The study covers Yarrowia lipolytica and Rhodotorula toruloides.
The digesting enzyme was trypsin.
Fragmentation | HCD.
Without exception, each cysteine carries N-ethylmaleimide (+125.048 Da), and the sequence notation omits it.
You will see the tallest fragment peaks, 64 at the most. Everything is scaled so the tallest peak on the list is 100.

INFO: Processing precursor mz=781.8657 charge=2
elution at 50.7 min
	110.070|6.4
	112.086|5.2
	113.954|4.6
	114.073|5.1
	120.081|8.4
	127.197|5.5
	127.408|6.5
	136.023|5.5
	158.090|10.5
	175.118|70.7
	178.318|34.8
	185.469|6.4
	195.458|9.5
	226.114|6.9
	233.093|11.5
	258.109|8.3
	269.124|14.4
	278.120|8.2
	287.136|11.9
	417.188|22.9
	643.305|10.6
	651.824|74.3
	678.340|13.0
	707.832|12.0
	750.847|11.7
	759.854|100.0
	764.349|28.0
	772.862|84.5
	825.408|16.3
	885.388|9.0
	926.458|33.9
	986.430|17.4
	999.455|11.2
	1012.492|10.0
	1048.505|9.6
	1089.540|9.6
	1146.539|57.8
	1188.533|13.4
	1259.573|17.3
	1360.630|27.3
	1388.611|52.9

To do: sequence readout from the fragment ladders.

Taking the precursor at m/z 781.8657 with its charge of 2+, we get a neutral mass of 1561.717 Da.

Series: y; read from: C-terminus; start: water plus a proton (19.018):
y1 175.118: +156.100 = R
y 678.340: +503.222 = a gap of unknown composition
y 825.408: +147.068 = F
y 926.458: +101.050 = T
y 1146.539: +220.081 = a gap that could be G + Y
From the end of the y ladder to the whole peptide (MH+): 416.19 = a gap of unknown composition

Reading from the N-terminal end, the b series starts at a proton (1.007):
b 417.188: +416.181 = a gap of unknown composition
b 885.388: +468.200 = a gap of unknown composition
b 986.430: +101.042 = T
b 1188.533: +202.103 = a gap consistent with T + T
b 1259.573: +71.040 = A
b 1388.611: +129.038 = E
MH+ - H2O - last b ion: 156.10 = R

So far the sequence reads (416.181 Da)(220.081 Da)TFT(202.103 Da)AER, with masses in place of the unread parts.

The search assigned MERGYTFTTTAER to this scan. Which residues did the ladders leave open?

The gap of 416.181 is MER, calculated 416.184.
The gap of 220.081 is GY, calculated 220.085.
The gap of 202.103 is TT, calculated 202.095.
Calculated mass 1561.719 Da; observed 1561.717 Da.

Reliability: 99%
Peak labels: 772.862 = precursor-H2O^2+, 651.824 = y11^2+, 175.118 = y1, 1146.539 = y10, 1388.611 = b12, 926.458 = y8, 417.188 = b3, 986.430 = b8, 1259.573 = b11, 825.408 = y7, 1188.533 = b10, 678.340 = y6, 707.832 = y12-NH3^2+, 287.136 = y2-NH3, 233.093 = a2, 643.305 = y11-NH3^2+, 158.090 = y1-NH3, 885.388 = b7, 120.081 = immonium F, 112.086 = immonium R-NH3